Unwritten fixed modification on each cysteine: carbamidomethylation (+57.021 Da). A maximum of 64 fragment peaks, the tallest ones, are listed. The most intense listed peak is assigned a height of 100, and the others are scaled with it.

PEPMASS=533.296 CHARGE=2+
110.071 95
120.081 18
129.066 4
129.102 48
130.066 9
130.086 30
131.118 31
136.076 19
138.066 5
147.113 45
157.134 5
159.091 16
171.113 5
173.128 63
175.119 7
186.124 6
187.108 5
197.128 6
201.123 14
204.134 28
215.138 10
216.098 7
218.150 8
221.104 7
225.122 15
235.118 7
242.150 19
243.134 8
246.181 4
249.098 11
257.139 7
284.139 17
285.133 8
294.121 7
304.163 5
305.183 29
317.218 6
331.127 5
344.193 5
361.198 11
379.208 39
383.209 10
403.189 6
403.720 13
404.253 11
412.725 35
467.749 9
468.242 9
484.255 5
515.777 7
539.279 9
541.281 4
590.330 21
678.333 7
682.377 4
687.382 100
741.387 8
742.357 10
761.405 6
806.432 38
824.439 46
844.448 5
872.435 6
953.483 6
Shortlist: {"LQHPWVTGK": "99%"}
Bond coverage: 7 of 8 | Neutral mass: 1064.577 Da
Matched peaks: 687.382 -> y6, 110.071 -> imm. H, 173.128 -> internal-VT-28, 129.102 -> y1-18, 824.439 -> y7, 147.113 -> y1, 379.208 -> b3, 806.432 -> y7-18, 412.725 -> y7^2, 130.086 -> y1-17, 305.183 -> y3, 204.134 -> y2, 590.330 -> y5, 242.150 -> b2, 284.139 -> internal-PW, 159.091 -> imm. W, 225.122 -> b2-17, 201.123 -> internal-VT, 403.720 -> y7-18^2, 361.198 -> b3-18, 404.253 -> y4, 383.209 -> internal-PWV, 467.749 -> y8-18^2, 468.242 -> y8-17^2, 235.118 -> internal-HP, 761.405 -> b6, 186.124 -> y2-18, 484.255 -> internal-PWVT, 344.193 -> y6^2, 187.108 -> y2-17, 844.448 -> b7-18

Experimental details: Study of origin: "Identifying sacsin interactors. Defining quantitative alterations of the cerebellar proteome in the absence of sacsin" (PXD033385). Species in the dataset: Homo sapiens and Mus musculus. Conditions of this sample: strain: C57BL/6; material: cerebellum; genotype: Sacs knockout; extract: whole tissue lysate (8 M urea); method: Orbitrap Exploris 480. Proteolytic enzyme: trypsin. Spectra were acquired by HCD fragmentation.